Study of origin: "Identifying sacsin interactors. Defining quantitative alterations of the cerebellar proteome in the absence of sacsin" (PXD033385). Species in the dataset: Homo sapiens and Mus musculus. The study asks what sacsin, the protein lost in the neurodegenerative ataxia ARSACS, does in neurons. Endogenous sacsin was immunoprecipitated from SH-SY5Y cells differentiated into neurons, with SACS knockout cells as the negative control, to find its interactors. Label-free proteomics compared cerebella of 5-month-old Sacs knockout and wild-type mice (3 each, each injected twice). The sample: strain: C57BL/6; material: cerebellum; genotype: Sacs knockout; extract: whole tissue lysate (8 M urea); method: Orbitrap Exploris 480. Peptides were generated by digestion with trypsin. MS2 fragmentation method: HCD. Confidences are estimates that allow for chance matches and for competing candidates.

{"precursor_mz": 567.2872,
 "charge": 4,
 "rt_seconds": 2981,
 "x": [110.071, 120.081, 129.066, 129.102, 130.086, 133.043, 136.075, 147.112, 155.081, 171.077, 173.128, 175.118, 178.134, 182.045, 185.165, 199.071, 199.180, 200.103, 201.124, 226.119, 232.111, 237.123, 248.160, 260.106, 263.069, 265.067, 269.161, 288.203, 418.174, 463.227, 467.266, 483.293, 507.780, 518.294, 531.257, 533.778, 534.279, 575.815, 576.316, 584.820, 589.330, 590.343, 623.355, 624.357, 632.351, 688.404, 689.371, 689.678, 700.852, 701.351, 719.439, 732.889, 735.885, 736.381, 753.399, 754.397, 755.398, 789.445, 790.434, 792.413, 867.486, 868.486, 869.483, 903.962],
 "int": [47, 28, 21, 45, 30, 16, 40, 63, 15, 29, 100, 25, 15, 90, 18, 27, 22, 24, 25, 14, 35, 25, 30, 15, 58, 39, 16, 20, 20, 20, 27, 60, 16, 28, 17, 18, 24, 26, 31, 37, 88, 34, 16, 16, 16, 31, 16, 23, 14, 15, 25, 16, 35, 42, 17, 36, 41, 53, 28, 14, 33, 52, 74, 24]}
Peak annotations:
y1 +K 147.112
y15^2 903.962
b2 +SI 201.124
y1-H2O 129.102
y1-NH3 130.086
a2 173.128
H immonium 110.071
C(cam) immonium 133.043
Best hit: SIC[Carbamidomethyl]VEVDHGLLPREEWQAK (possible, 60%); or another sequence or form (possible, 40%)
Observed mass: 2265.120 Da